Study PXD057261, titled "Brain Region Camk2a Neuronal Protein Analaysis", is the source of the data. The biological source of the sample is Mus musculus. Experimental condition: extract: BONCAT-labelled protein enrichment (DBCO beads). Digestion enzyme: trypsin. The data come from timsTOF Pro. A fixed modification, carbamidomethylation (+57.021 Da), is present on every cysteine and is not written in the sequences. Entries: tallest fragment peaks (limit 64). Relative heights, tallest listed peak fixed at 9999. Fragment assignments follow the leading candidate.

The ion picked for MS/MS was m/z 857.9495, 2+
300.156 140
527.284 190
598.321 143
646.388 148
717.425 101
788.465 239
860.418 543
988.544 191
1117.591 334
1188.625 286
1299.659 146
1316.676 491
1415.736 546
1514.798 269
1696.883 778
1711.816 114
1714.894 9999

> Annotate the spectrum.
y5 at 646.388, y6 +A at 717.425, y7 +A at 788.465, y9 +EA at 988.544, y10 +E at 1117.591, y11 +A at 1188.625, y12 +Q at 1316.676, y13 +V at 1415.736, b3 +EAV at 300.156, b5 +VQ at 527.284, b6 +A at 598.321, y12-NH3 at 1299.659, precursor at 1714.894

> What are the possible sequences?
EAVVQAEEAAAEITRK
Assignment confidence: 99%